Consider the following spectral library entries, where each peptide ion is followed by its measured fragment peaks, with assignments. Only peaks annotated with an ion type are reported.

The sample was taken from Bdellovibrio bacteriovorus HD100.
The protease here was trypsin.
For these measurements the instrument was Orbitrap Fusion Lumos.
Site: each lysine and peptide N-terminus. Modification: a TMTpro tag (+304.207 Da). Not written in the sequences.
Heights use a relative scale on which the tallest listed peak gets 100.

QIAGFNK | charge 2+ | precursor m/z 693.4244
• 305.214/39 <cleaved tag>
• 405.279/23 <a1>
• 433.272/100 <b1>
• 451.320/44 <y1>
• 518.364/15 <a2>
• 546.356/56 <b2>
• 547.352/5 <y2-H2O>
• 565.363/36 <y2>
• 617.392/40 <b3>
• 674.416/18 <b4>
• 684.911/20 <p-NH3++>
• 712.430/15 <y3>
• 769.449/57 <y4>
• 793.487/12 <a5>
• 821.480/24 <b5>
• 840.488/49 <y5>
• 935.529/21 <b6>
• 953.571/40 <y6>
Chance of being right: 0.99

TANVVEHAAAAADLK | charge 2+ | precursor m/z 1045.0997
• 406.263/51 <b1>
• 451.317/59 <y1>
• 564.403/97 <y2>
• 690.410/71 <b4>
• 789.480/81 <b5>
• 821.507/49 <y5>
• 918.524/100 <b6>
• 963.586/76 <y7>
• 1036.576/46 <p-NH3++>
• 1055.583/84 <b7>
Chance of being right: 0.99

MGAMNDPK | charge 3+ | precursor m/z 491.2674
• 274.690/46 <y2++>
• 305.214/30 <cleaved tag>
• 436.255/18 <b1>
• 451.319/96 <y1>
• 493.276/41 <b2>
• 536.317/23 <a3>
• 548.372/100 <y2>
• 564.313/95 <b3>
• 663.401/8 <y3>
• 695.355/30 <b4>
• 924.418/10 <b6>
Chance of being right: 0.99

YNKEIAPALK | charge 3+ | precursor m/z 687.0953
• 305.213/43 <cleaved tag>
• 366.751/6 <y4++>
• 451.319/100 <y1>
• 468.279/9 <b1>
• 564.403/21 <y2>
• 572.335/47 <b4++>
• 582.320/6 <b2>
• 628.877/51 <b5++>
• 664.395/55 <b6++>
• 732.492/83 <y4>
• 748.440/13 <b8++>
• 796.500/6 <y9++>
• 803.529/31 <y5>
• 1045.658/6 <y7>
• 1327.780/14 <b6>
Chance of being right: 0.99